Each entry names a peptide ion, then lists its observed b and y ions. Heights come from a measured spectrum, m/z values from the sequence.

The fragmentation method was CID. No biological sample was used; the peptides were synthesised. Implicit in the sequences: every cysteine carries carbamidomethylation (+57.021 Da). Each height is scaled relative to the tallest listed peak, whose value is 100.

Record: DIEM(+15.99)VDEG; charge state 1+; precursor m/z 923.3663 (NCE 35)
* 358.161;1.0 [b3]
* 505.196;13.0 [b4]
* 566.213;5.0 [y5]
* 604.265;35.0 [b5]
* 695.255;8.0 [y6]
* 719.292;23.0 [b6]
* 848.334;100.0 [b7]

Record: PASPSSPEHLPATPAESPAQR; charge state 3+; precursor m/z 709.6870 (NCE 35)
* 256.129;10.0 [b3]
* 303.178;17.0 [y2]
* 344.175;2.0 [y6 2+]
* 353.182;3.0 [b4]
* 374.215;3.0 [y3]
* 379.693;1.0 [y7 2+]
* 428.220;45.0 [y8 2+]
* 440.214;10.0 [b5]
* 445.704;23.0 [b9 2+]
* 471.267;14.0 [y4]
* 478.743;20.0 [y9 2+]
* 502.246;39.0 [b10 2+]
* 514.262;4.0 [y10 2+]
* 527.246;7.0 [b6]
* 550.772;6.0 [b11 2+]
* 558.299;25.0 [y5]
* 562.788;66.0 [y11 2+]
* 586.291;15.0 [b12 2+]
* 619.330;33.0 [y12 2+]
* 624.299;15.0 [b7]
* 636.815;28.0 [b13 2+]
* 685.341;8.0 [b14 2+]
* 687.342;44.0 [y6]
* 687.860;28.0 [y13 2+]
* 720.859;3.0 [b15 2+]
* 752.381;4.0 [y14 2+]
* 753.341;10.0 [b8]
* 758.379;19.0 [y7]
* 785.381;16.0 [b16 2+]
* 800.908;19.0 [y15 2+]
* 828.897;9.0 [b17 2+]
* 844.424;10.0 [y16 2+]
* 855.432;100.0 [y8]
* 877.423;5.0 [b18 2+]
* 887.940;9.0 [y17 2+]
* 890.400;20.0 [b9]
* 912.942;8.0 [b19 2+]
* 936.466;100.0 [y18 2+]
* 956.480;12.0 [y9]
* 976.971;8.0 [b20 2+]
* 979.982;87.0 [y19 2+]
* 1003.484;50.0 [b10]
* 1015.500;17.0 [y20 2+]
* 1027.517;8.0 [y10]
* 1100.537;1.0 [b11]
* 1124.569;48.0 [y11]
* 1171.574;4.0 [b12]
* 1237.654;2.0 [y12]
* 1272.622;21.0 [b13]

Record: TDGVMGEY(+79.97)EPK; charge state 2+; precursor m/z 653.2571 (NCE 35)
* 217.082;7.0 [b2]
* 244.166;7.0 [y2]
* 274.103;8.0 [b3]
* 373.208;20.0 [y3]
* 401.655;1.0 [y6 2+]
* 467.175;10.0 [y7 2+]
* 504.212;16.0 [b5]
* 516.709;1.0 [y8 2+]
* 545.220;13.0 [y9 2+]
* 561.234;4.0 [b6]
* 602.733;7.0 [y10 2+]
* 616.238;21.0 [y4]
* 690.276;5.0 [b7]
* 745.280;19.0 [y5]
* 802.302;83.0 [y6]
* 933.306;100.0 [b8]
* 1032.411;4.0 [y8]
* 1062.349;16.0 [b9]
* 1089.432;15.0 [y9]
* 1159.401;3.0 [b10]

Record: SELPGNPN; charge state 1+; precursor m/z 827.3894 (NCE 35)
* 344.156;1.0 [y3]
* 498.231;100.0 [y5]
* 598.283;61.0 [b6]
* 611.315;31.0 [y6]
* 695.336;3.0 [b7]